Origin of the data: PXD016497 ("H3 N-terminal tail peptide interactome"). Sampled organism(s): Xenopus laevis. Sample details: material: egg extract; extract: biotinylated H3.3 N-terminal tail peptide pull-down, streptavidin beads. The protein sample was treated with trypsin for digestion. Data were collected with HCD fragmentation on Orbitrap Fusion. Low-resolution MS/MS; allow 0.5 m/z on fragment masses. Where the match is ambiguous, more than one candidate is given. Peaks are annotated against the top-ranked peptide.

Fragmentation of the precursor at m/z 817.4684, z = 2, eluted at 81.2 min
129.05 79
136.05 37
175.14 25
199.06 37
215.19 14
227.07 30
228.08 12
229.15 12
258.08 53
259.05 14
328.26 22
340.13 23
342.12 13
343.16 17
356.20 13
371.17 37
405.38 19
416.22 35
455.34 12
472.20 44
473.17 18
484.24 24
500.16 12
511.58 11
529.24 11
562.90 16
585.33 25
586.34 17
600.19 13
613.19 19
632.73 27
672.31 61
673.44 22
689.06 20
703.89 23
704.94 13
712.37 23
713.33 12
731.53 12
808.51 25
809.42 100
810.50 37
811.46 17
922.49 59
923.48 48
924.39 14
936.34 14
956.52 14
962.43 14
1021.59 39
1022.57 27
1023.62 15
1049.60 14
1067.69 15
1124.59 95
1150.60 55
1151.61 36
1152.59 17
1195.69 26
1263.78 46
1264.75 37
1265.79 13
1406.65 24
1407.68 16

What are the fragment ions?
175.14: y1 +R
472.20: y4 +PTV
585.33: y5 +L
672.31: y6 +S
809.42: y7 +H
405.38: y7(2+)
922.49: y8 +L
1021.59: y9 +V
1150.60: y10 +E
1263.78: y11 +L
689.06: y12(2+) +I
129.05: b2 +GA
258.08: b3 +E
371.17: b4 +I
484.24: b5 +L
613.19: b6 +E
712.37: b7 +V
962.43: b9 +LH
1049.60: b10 +S
343.16: a4
808.51: prec-18(2+)
473.17: y4 iso1
673.44: y6 iso1
713.33: b7 iso1
810.50: y7 iso1
1022.57: y9 iso1
1151.61: y10 iso1
1264.75: y11 iso1

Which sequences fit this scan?
#1 GAEILEVLHSLPTVR: secure

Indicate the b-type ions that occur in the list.
b2, b3, b4, b5, b6, b7, b9 and b10.

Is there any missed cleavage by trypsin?
Zero missed sites.

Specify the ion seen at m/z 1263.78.
The identity of the m/z 1263.78 peak is y11: the last 11 residues (LEVLHSLPTVR), charge 1+.

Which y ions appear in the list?
y1, y4, y5, y6, y7, y8, y9, y10, y11 and y12.